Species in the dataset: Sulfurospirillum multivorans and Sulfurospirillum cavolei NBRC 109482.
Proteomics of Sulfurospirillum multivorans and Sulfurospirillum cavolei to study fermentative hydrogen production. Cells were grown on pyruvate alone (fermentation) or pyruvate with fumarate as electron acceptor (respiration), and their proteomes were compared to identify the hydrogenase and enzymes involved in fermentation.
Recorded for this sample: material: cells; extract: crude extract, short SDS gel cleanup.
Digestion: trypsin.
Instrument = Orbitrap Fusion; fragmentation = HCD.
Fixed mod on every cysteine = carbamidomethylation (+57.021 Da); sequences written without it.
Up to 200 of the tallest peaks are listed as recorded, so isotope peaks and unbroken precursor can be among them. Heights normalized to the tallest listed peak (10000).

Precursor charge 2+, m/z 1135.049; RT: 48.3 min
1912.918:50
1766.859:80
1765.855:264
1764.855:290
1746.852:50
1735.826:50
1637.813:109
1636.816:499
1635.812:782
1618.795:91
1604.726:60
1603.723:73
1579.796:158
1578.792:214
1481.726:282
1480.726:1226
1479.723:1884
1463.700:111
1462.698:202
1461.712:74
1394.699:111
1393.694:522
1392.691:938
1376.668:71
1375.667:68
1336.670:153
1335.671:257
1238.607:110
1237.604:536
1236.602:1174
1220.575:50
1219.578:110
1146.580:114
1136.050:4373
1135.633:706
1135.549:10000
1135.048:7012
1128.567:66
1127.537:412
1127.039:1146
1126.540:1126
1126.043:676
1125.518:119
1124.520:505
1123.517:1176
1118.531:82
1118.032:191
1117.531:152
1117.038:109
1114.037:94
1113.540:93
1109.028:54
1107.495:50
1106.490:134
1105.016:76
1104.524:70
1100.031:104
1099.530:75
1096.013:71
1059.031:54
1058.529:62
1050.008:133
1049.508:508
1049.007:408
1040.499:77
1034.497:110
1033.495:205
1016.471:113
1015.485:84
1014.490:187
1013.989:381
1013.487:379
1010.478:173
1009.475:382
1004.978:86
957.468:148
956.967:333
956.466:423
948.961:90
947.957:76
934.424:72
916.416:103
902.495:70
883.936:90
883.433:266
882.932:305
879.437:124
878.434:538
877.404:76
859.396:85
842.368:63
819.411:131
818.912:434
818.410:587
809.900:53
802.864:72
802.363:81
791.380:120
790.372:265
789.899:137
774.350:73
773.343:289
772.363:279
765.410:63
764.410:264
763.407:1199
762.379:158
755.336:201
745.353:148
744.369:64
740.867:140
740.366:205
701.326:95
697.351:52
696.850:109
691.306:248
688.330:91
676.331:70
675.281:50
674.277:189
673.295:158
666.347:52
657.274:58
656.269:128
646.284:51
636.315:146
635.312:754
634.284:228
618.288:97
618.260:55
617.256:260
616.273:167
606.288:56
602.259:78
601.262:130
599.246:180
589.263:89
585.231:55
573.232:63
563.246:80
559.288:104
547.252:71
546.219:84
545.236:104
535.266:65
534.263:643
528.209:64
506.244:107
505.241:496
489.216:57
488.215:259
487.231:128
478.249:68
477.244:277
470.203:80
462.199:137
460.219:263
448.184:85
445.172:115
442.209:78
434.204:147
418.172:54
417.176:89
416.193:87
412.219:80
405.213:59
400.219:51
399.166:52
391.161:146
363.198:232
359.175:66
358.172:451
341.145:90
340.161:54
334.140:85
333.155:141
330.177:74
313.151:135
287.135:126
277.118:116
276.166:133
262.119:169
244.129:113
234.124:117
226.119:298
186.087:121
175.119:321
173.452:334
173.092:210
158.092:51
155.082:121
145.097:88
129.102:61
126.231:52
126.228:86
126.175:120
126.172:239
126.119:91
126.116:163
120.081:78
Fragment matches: y(1) 175.12 | y(2) 276.17 | y(3) 363.20 | y(4) 477.24 | y(5) 534.26 | y(6) 635.31 | y(7) 763.41 | y(8) 878.43 | y(9) 1009.48 | y(10) 1123.52 | y(11) 1236.60 | y(12) 1335.67 | y(13) 1392.69 | y(13)²⁺ 696.85 | y(14) 1479.72 | y(14)²⁺ 740.37 | y(15) 1578.79 | y(15)²⁺ 789.90 | y(16) 1635.81 | y(16)²⁺ 818.41 | y(17) 1764.86 | y(17)²⁺ 882.93 | y(18)²⁺ 956.47 | y(19)²⁺ 1013.49 | y(20)²⁺ 1049.01 | y(21)²⁺ 1099.53 | b(2) 173.09 | b(3) 244.13 | b(4) 358.17 | b(5) 505.24 | b(6) 634.28 | b(7) 691.31 | b(8) 790.37 | b(9) 877.40 | b(10) 934.42 | b(11) 1033.50 | b(12) 1146.58 | b(17) 1735.83 | y(1)-NH3 158.09 | y(4)-NH3 460.22 | y(6)-NH3 618.29 | y(10)-NH3 1106.49 | y(11)-NH3 1219.58 | y(13)-NH3 1375.67 | y(13)-NH3²⁺ 688.33 | y(14)-H2O 1461.71 | y(14)-NH3 1462.70 | y(16)-NH3 1618.80 | y(16)-NH3²⁺ 809.90 | y(17)-H2O 1746.85 | y(18)-NH3²⁺ 947.96 | y(19)-NH3²⁺ 1004.98 | y(20)-NH3²⁺ 1040.50 | b(2)-H2O 155.08 | b(3)-H2O 226.12 | b(4)-H2O 340.16 | b(4)-NH3 341.15 | b(5)-H2O 487.23 | b(5)-NH3 488.22 | b(6)-H2O 616.27 | b(6)-NH3 617.26 | b(7)-H2O 673.30 | b(7)-NH3 674.28 | b(8)-H2O 772.36 | b(8)-NH3 773.34 | b(9)-H2O 859.40 | b(10)-H2O 916.42 | b(11)-NH3 1016.47 | b(12)-H2O 1128.57 | a(2) 145.10 | a(4) 330.18 | a(6) 606.29 | a(8) 762.38 | precursor-H2O²⁺ 1126.04 | precursor-NH3²⁺ 1126.54 | precursor²⁺ 1135.05 | internal AN 186.09 | internal NF-CO 234.12 | internal NF 262.12 | internal FE 277.12 | internal TAN 287.14 | internal ANF 333.16 | internal FEG 334.14 | internal INM 359.18 | internal NFE 391.16 | internal TANF 434.20 | internal NFEG 448.18 | internal ANFE 462.20 | internal NMDK 489.22 | imm(F) 120.08 | y(4) M+1 478.25 | b(5) M+1 506.24 | y(5) M+1 535.27 | b(6)-NH3 M+1 618.26 | y(6) M+1 636.32 | b(7)-NH3 M+1 675.28 | y(13)²⁺ M+1 697.35 | y(14)²⁺ M+1 740.87 | y(7) M+1 764.41 | y(7) M+2 765.41 | b(8)-NH3 M+1 774.35 | b(8) M+1 791.38 | y(16)²⁺ M+1 818.91 | y(16)²⁺ M+2 819.41 | y(8) M+1 879.44 | y(17)²⁺ M+1 883.43 | y(17)²⁺ M+2 883.94 | y(18)²⁺ M+1 956.97 | y(18)²⁺ M+2 957.47 | y(9) M+1 1010.48 | y(19)²⁺ M+1 1013.99 | y(19)²⁺ M+2 1014.49 | b(11) M+1 1034.50 | y(20)²⁺ M+1 1049.51 | y(20)²⁺ M+2 1050.01 | y(21)²⁺ M+1 1100.03 | y(10)-NH3 M+1 1107.50 | y(10) M+1 1124.52 | y(10) M+2 1125.52 | precursor-NH3²⁺ M+1 1127.04 | precursor-NH3²⁺ M+2 1127.54 | precursor²⁺ M+1 1135.55 | precursor²⁺ M+2 1136.05 | y(11)-NH3 M+1 1220.58 | y(11) M+1 1237.60 | y(11) M+2 1238.61 | y(12) M+1 1336.67 | y(13)-NH3 M+1 1376.67 | y(13) M+1 1393.69 | y(13) M+2 1394.70 | y(14)-NH3 M+1 1463.70 | y(14) M+1 1480.73 | y(14) M+2 1481.73 | y(15) M+1 1579.80 | y(16) M+1 1636.82 | y(16) M+2 1637.81 | y(17) M+1 1765.86 | y(17) M+2 1766.86
Likeliest peptide: ATANFEGVSGVINMDKTGNSTR [0.99]
Theoretical neutral mass: 2268.0805 Da
Explained intensity: 90%
Backbone bonds with an ion: 21 of 21
Order not fixed by the main ion series: none